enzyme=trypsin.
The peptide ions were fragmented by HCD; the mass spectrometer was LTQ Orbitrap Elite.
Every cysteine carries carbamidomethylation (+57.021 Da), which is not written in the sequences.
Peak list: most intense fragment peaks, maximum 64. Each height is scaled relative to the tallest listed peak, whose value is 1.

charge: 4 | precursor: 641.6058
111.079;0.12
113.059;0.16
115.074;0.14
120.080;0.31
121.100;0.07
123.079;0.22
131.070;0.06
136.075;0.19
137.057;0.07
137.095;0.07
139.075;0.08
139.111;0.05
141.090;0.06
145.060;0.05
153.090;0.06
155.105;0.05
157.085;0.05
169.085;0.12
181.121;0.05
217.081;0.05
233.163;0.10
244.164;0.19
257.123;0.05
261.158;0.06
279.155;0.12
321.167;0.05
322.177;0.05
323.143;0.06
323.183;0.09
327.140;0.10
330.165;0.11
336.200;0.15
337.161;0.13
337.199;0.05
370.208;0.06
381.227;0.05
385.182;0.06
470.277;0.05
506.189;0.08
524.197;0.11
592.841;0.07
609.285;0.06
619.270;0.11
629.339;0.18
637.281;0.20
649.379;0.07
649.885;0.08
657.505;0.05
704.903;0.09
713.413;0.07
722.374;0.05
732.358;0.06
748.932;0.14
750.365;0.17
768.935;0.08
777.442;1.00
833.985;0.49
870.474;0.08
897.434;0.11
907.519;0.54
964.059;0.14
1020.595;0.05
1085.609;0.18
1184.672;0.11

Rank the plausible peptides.
SGYSEIIFLGAQIVSKQIFTHPK, near certain, 99%

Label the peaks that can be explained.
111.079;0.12 ?
113.059;0.16 ?
115.074;0.14 ?
120.080;0.31 immonium F
121.100;0.07 ?
123.079;0.22 ?
131.070;0.06 ?
136.075;0.19 immonium Y
137.057;0.07 ?
137.095;0.07 ?
139.075;0.08 ?
139.111;0.05 ?
141.090;0.06 ?
145.060;0.05 b2
153.090;0.06 ?
155.105;0.05 ?
157.085;0.05 ?
169.085;0.12 ?
181.121;0.05 ?
217.081;0.05 internal SE
233.163;0.10 internal IF-CO
244.164;0.19 y2
257.123;0.05 internal GAQ
261.158;0.06 internal IF
279.155;0.12 ?
321.167;0.05 ?
322.177;0.05 ?
323.143;0.06 ?
323.183;0.09 ?
327.140;0.10 ?
330.165;0.11 internal SEI
336.200;0.15 ?
337.161;0.13 ?
337.199;0.05 ?
370.208;0.06 internal LGAQ
381.227;0.05 y3
385.182;0.06 ?
470.277;0.05 ?
506.189;0.08 b5-H2O
524.197;0.11 b5
592.841;0.07 y10^2+
609.285;0.06 a6
619.270;0.11 b6-H2O
629.339;0.18 y5
637.281;0.20 b6
649.379;0.07 y11^2+
649.885;0.08 y11^2+ isotope
657.505;0.05 ?
704.903;0.09 y12-NH3^2+
713.413;0.07 y12^2+
722.374;0.05 a7
732.358;0.06 b7-H2O
748.932;0.14 y13^2+
750.365;0.17 b7
768.935;0.08 y14-NH3^2+
777.442;1.00 y14^2+
833.985;0.49 y15^2+
870.474;0.08 y7
897.434;0.11 b8
907.519;0.54 y16^2+
964.059;0.14 y17^2+
1020.595;0.05 y18^2+
1085.609;0.18 y9
1184.672;0.11 y10